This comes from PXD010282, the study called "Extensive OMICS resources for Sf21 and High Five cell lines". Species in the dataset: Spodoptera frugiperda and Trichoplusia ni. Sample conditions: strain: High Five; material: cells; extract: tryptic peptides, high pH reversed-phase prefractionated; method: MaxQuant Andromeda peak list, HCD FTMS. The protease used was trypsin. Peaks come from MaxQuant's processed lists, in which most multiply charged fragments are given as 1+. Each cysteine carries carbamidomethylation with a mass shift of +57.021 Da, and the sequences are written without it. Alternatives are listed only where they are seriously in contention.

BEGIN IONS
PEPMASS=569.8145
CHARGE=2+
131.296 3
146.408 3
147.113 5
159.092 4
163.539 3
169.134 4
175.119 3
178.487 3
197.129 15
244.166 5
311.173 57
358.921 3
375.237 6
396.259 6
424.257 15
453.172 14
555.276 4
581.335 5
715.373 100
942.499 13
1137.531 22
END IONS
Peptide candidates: {"VPNLPDIQSR": "90%"}
Chemical formula: C49H83N15O16; Precursor mass error: +0.2 ppm; Explained intensity: 72%; Backbone bonds with an ion: 4 of 9; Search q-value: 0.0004; Neutral mass: 1137.614 Da
Annotated peaks: 169.134 = a2 | 175.119 = y1 | 197.129 = b2 | 311.173 = b3 | 396.259 = a4 | 424.257 = b4 | 715.373 = y6 | 942.499 = y8